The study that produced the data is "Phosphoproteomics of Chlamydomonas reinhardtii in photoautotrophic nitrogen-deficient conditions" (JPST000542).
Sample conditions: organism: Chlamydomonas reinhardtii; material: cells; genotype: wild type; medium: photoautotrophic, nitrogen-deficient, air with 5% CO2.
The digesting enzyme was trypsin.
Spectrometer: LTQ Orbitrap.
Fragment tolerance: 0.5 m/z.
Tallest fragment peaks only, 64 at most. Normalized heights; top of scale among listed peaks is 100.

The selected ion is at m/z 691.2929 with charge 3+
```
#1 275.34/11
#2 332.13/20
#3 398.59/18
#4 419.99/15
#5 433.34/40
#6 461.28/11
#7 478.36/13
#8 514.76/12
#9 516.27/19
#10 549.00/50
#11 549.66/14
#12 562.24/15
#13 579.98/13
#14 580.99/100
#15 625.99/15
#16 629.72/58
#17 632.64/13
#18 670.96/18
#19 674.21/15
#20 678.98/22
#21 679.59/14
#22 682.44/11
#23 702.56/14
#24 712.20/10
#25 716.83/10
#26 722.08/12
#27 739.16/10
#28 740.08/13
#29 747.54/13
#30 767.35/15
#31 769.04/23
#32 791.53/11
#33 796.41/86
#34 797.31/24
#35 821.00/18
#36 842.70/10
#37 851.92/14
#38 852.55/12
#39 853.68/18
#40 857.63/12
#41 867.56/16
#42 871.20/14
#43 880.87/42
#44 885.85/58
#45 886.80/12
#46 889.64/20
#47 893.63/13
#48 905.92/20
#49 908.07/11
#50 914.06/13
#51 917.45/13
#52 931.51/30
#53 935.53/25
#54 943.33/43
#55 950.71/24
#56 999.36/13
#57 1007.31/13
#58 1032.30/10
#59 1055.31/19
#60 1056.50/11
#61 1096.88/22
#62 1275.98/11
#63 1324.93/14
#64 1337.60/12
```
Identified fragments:
* 332.13 = y4
* 433.34 = y5
* 562.24 = y6
* 796.41 = y8
* 943.33 = y9
* 579.98 = y11++
* 889.64 = y18++
* 580.99 = b6
* 767.35 = b8
* 514.76 = b10++
* 712.20 = b13++
* 516.27 = b11-H3PO4++
* 629.72 = b12-H2O++
* 885.85 = b18-H3PO4++
* 797.31 = y8 13C
Possible peptides:
  T(+79.97)IGGGDDAFNTFFSETGAGK (99%)
Modified residues: phosphorylation on T1
Calculated mass: 2070.8572 Da
Precursor mass error: -0.1 ppm
Explained intensity: 40%
Bond coverage: 11 of 19
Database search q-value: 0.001
Neutral mass: 2070.857 Da
Order not shown by the fragments: T1-I2, G3-D6, D7-A8, G17-K20